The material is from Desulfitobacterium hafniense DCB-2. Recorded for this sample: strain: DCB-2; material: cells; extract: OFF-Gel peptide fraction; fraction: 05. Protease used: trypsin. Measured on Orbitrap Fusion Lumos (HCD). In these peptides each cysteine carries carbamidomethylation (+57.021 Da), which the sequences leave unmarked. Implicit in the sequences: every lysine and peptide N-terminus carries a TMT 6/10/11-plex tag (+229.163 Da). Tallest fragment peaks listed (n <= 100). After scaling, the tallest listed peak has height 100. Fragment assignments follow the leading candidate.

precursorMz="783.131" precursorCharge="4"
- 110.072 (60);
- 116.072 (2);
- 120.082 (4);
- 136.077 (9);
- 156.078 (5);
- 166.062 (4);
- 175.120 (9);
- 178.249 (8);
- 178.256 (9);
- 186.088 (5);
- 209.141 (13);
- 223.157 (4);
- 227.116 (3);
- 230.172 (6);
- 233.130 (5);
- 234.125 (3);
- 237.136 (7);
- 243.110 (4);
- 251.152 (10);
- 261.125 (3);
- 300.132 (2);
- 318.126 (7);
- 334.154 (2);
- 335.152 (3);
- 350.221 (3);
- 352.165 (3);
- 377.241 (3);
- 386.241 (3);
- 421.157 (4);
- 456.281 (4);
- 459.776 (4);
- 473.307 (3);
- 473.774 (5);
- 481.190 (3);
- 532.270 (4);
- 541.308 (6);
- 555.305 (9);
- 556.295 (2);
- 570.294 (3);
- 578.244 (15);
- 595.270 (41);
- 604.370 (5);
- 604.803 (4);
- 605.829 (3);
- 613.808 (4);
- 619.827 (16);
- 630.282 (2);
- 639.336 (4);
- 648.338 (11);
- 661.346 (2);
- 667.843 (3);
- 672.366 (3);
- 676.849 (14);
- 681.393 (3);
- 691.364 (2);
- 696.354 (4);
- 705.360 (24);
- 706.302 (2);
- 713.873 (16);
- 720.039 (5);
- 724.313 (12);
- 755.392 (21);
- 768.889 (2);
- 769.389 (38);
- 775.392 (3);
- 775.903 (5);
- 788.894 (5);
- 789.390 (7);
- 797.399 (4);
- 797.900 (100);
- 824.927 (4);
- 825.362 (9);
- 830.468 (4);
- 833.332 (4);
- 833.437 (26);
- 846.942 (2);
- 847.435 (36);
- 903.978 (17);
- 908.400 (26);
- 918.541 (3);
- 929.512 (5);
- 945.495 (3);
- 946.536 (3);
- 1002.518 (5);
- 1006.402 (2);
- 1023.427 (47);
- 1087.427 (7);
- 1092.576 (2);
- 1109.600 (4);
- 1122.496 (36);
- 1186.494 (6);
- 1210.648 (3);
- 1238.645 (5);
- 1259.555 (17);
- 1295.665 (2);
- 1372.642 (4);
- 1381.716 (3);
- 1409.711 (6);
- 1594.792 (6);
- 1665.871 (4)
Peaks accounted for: immonium H at 110.072, immonium F at 120.082, immonium Y at 136.077, y1 at 175.120, internal-GQ at 186.088, internal-HV-CO at 209.141, internal-LH-CO at 223.157, whole tag at 230.172, internal-PY-CO at 233.130, internal-HV at 237.136, internal-GGQ at 243.110, internal-LH at 251.152, internal-PY at 261.125, internal-GGGQ at 300.132, y2-NH3 at 318.126, y2 at 335.152, internal-VLH at 350.221, internal-HVD at 352.165, internal-PYC at 421.157, b2-NH3 at 456.281, b2 at 473.307, b6++ at 473.774, y3-NH3 at 481.190, b7++ at 555.305, y4-NH3 at 578.244, y4 at 595.270, b8++ at 619.827, b9-H2O++ at 639.336, b9++ at 648.338, b10-H2O++ at 667.843, b10++ at 676.849, b4-NH3 at 681.393, b11-H2O++ at 696.354, b11++ at 705.360, y5-H2O at 706.302, b18+++ at 720.039, y5 at 724.313, b12++ at 769.389, b13-H2O++ at 788.894, b13-NH3++ at 789.390, b13++ at 797.900, y6 at 825.362, b14++ at 847.435, b15++ at 903.978, y7-CH4SO at 908.400, a6 at 918.541, b6-NH3 at 929.512, b6 at 946.536, y8-CH4SO at 1023.427, y8 at 1087.427, b7-NH3 at 1092.576, b7 at 1109.600, y9-CH4SO at 1122.496, y9 at 1186.494, a8 at 1210.648, b8 at 1238.645, y10-CH4SO at 1259.555, b9 at 1295.665, y11-CH4SO at 1372.642, a11 at 1381.716, b11 at 1409.711, b13 at 1594.792
Match: SRPQTFYEGGGQGVLHVDM(+15.99)TEPYCR, very strong
Monoisotopic mass: 3128.4647 Da | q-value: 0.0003 | Protein's organism: Desulfitobacterium hafniense